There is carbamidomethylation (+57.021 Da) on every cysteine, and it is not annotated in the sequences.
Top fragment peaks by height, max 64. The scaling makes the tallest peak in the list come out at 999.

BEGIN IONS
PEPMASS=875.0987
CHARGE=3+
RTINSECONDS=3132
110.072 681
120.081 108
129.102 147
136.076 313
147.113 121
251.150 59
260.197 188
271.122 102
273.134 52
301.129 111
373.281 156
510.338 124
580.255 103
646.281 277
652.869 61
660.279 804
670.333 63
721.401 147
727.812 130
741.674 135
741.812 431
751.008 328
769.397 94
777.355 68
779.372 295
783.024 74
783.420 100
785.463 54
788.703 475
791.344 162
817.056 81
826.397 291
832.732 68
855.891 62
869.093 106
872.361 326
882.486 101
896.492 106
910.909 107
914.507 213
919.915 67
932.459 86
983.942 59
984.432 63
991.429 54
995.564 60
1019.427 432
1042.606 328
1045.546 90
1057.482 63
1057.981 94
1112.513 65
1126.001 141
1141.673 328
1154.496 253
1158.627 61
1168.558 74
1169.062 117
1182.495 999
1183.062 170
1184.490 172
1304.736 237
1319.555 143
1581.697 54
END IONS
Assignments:
H immonium 110.072
F immonium 120.081
y1-H2O 129.102
Y immonium 136.076
y1 147.113
int. HL 251.150
y2 260.197
b2-NH3 271.122
int. YH-CO 273.134
int. YH 301.129
y3 373.281
y4 510.338
b4 580.255
y10 2+ 652.869
b9 2+ 660.279
y11 2+ 721.401
b10 2+ 741.812
y6 785.463
b11 2+ 791.344
precursor-H2O 3+ 869.093
b6 872.361
y7-H2O 896.492
b13-H2O 2+ 910.909
y7 914.507
b13 2+ 919.915
b14 2+ 983.942
a7 991.429
b7 1019.427
y8 1042.606
b15 2+ 1057.482
b15 2+ M+1 1057.981
b16 2+ 1126.001
y9 1141.673
a8 1154.496
b8 1182.495
y10 1304.736
b9 1319.555
b11 1581.697
Best match: MRYEYEFYHYVKEQFHLLK (confident, 99%)
Precursor error: +0.5 ppm; Share of listed intensity explained: 69%; Bond coverage: 14 of 18; Organism: Homo sapiens; Neutral mass: 2622.274 Da; Stretches of unproven order: M1-E4, Y5-E6

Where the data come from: The sample derives from Homo sapiens. For digestion, trypsin was used. Acquired with HCD fragmentation.